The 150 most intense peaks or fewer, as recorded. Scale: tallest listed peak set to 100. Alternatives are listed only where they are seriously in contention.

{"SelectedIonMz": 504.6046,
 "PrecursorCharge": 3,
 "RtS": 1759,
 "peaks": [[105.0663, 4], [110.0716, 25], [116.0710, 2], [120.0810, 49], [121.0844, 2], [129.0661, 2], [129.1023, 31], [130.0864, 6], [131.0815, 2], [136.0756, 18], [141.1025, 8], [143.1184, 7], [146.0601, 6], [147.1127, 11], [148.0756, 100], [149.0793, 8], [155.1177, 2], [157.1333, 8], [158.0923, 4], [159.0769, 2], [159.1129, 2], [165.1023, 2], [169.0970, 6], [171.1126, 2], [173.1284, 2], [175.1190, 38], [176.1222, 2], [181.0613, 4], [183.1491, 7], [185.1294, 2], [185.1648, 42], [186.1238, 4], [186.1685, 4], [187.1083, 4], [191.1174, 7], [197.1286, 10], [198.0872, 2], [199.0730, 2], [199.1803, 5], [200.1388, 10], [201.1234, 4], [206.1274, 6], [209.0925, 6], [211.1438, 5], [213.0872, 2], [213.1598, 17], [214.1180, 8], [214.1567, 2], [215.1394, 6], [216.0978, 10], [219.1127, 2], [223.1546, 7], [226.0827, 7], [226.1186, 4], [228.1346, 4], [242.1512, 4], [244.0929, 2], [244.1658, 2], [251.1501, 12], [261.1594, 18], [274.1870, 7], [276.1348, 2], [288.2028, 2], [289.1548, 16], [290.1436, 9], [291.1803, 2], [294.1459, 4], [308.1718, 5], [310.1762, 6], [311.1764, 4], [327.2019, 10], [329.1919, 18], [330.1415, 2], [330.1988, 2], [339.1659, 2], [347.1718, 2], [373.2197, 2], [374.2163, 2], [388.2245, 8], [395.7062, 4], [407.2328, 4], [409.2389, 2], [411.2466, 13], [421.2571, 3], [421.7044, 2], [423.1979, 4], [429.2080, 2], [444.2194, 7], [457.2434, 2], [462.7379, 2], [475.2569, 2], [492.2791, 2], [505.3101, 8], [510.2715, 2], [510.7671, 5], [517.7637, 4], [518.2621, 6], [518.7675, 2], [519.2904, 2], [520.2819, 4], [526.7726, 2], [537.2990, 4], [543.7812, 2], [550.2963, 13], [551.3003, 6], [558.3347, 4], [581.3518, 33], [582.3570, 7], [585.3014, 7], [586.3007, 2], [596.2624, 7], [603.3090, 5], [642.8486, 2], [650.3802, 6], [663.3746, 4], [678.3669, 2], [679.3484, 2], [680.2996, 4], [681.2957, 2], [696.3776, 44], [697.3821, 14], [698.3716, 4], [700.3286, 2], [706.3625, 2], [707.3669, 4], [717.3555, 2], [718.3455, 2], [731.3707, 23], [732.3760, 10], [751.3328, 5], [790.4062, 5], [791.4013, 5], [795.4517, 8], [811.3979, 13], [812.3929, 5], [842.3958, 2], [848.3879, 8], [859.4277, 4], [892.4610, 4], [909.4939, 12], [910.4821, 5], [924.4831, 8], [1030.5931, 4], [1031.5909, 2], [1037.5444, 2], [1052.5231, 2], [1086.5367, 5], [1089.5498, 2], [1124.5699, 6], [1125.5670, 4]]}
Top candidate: not identified

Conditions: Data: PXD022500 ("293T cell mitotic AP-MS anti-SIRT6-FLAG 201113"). The analysed material came from Homo sapiens. Sample conditions: strain: HEK293T; material: cells; treatment: paclitaxel (mitotic arrest); time: mitosis; medium: DMEM with 10% fetal bovine serum; extract: anti-FLAG immunoprecipitation, in-gel digest. Enzyme: trypsin. Mass spectrometer Q Exactive HF, fragmentation HCD.